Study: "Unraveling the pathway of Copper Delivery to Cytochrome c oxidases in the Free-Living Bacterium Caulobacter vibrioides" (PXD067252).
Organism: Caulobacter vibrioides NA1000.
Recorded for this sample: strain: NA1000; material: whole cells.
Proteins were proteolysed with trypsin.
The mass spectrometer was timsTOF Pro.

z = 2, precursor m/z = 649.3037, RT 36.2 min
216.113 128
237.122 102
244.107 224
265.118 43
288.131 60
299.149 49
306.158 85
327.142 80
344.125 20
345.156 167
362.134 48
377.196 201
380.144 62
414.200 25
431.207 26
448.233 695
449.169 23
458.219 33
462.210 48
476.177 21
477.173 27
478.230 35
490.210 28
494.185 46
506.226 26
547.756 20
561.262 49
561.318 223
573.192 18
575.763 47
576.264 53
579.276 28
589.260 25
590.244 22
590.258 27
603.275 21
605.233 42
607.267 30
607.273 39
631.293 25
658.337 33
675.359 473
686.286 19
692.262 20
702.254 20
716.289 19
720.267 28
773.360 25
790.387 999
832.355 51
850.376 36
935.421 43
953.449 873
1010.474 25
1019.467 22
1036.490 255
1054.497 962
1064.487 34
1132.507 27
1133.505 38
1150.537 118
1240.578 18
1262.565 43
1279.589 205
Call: GWTYDNIAAMR
Confidence in the match: 0.99
Chemical formula: C57H84N16O17S | Bonds covered: 9 of 10 | Protein's organism: Caulobacter vibrioides
Annotated peaks: 216.113 a2; 237.122 internal TY-CO; 244.107 b2; 265.118 internal TY; 306.158 y2; 327.142 b3-H2O; 345.156 b3; 362.134 internal TYD-H2O; 377.196 y3; 380.144 internal TYD; 414.200 internal DNIA; 431.207 y4-NH3; 448.233 y4; 490.210 b4-H2O; 494.185 internal TYDN; 506.226 internal YDNI; 561.318 y5; 605.233 b5-H2O; 658.337 y6-NH3; 675.359 y6; 720.267 b6-NH3; 773.360 y7-NH3; 790.387 y7; 832.355 b7-H2O; 850.376 b7; 953.449 y8; 1036.490 y9-H2O; 1054.497 y9; 1240.578 y10